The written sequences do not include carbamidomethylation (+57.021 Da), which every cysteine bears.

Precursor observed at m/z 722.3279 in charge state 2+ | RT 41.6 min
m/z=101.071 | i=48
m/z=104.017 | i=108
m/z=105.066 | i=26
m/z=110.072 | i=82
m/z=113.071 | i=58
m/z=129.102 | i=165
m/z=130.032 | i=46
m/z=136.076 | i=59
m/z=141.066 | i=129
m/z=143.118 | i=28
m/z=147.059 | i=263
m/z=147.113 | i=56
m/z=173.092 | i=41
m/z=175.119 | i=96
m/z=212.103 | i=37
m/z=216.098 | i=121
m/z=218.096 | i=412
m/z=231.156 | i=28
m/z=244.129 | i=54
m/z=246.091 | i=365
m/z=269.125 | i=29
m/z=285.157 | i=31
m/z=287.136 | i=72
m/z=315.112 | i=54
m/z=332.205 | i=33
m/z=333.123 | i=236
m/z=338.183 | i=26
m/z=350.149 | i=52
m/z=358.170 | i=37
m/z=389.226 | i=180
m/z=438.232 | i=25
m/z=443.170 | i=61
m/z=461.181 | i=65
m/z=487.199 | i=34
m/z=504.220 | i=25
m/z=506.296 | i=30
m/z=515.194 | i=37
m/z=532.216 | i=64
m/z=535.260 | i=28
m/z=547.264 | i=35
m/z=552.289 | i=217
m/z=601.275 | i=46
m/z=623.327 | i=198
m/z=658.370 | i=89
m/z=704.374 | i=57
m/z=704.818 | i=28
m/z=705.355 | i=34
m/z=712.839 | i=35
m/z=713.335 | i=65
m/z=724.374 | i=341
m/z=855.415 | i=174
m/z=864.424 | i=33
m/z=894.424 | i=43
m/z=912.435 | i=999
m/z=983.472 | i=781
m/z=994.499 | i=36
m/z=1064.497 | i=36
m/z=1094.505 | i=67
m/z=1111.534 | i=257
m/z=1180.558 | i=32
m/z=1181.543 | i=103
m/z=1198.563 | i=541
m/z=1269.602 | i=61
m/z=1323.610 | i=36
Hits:
1. MSGGQSGYELSEAK, weak
Precursor neutral mass: 1442.641 Da
Annotation: 983.472: y9; 1111.534: y10; 333.123: b4; 129.102: y1-H2O; 1094.505: y10-NH3; 461.181: b5; 443.170: b5-H2O; 136.076: immonium Y; 147.113: y1; 315.112: b4-H2O; 101.071: immonium Q; 547.264: y10-H2O^2

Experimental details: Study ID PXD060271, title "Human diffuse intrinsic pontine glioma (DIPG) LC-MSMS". This one is from Homo sapiens. Experimental condition: material: cells; extract: anti-Flag immunoprecipitation. The proteins were cleaved with trypsin. Mass spectrometer: Q Exactive HF. Fragmentation method: HCD.